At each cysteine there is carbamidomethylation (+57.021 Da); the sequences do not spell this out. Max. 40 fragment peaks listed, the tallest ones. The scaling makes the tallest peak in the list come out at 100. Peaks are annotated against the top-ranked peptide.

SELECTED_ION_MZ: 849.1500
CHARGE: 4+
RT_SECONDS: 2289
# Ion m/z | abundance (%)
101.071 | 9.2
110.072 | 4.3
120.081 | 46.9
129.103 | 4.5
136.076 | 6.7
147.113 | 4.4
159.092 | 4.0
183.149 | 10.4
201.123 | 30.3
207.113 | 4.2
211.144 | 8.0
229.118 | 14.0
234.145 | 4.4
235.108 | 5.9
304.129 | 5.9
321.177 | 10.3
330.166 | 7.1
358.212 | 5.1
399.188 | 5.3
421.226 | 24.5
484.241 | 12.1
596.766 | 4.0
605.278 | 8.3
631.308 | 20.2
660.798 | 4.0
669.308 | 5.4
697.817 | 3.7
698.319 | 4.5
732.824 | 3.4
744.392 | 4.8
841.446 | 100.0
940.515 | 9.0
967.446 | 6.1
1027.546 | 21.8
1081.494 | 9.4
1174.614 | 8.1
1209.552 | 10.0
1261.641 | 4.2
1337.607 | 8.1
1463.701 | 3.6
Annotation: 147.11 is y1 +K, 234.15 is y2 +S, 321.18 is y3 +S, 484.24 is y4 +Y, 631.31 is y5 +F, 744.39 is y6 +I, 841.45 is y7 +P, 421.23 is y7 2+, 940.52 is y8 +V, 1027.55 is y9 +S, 1174.61 is y10 +F, 1261.64 is y11 +S, 229.12 is b2 +DL, 330.17 is b3 +T, 967.45 is b9, 1081.49 is b10 +N, 1209.55 is b11 +Q, 605.28 is b11 2+, 1337.61 is b12 +Q, 669.31 is b12 2+, 697.82 is b13 2+ +G, 129.10 is y1-H2O, 399.19 is b4-H2O, 596.77 is b11-NH3 2+, 660.80 is b12-NH3 2+, 732.82 is b14-NH3 2+, 201.12 is a2, 183.15 is PI-CO internal, 207.11 is SF-CO internal, 211.14 is PI internal, 235.11 is SF internal, 358.21 is PIF internal, 101.07 is immonium Q, 110.07 is immonium H, 120.08 is immonium F, 136.08 is immonium Y, 698.32 is b13 2+ 13C
Best hit: DLTSLGHNENQQGSFSSQGGSSFSVPIFYSSK via the M+1 peak 90%
Modifications: none
Molecular formula: C147H218N40O53
Intensity explained: 97%
Observed mass: 3392.571 Da (M+1 peak)

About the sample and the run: Taxon: Homo sapiens. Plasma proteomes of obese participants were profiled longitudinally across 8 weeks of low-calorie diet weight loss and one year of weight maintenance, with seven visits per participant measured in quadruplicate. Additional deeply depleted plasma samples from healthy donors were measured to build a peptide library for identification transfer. The protease here was trypsin. Fragmentation technique: HCD.